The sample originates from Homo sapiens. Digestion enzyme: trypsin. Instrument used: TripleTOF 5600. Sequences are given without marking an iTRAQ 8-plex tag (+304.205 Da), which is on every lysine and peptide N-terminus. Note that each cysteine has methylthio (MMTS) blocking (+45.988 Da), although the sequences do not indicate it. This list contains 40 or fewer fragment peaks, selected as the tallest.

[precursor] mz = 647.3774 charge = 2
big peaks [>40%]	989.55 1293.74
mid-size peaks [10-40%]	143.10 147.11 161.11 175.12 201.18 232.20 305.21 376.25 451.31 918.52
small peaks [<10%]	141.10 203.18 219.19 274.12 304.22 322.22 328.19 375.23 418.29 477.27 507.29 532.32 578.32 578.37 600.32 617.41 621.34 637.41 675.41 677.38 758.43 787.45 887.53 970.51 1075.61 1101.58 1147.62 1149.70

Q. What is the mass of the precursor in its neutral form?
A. M = (m/z − 1.00728) × 2 = 1292.740 Da.

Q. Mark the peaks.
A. 175.12 y1 | 375.23 y3 | 787.45 y7 | 918.52 y8 | 376.25 b1 | 507.29 b2 | 578.32 b3 | 677.38 b4 | 1293.74 p | 305.21 intact tag

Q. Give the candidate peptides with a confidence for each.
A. {"AMAVLESLR": "near certain, 99%"}

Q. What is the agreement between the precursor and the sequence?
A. A theoretical m/z of 647.3787 puts the error at -2.1 ppm.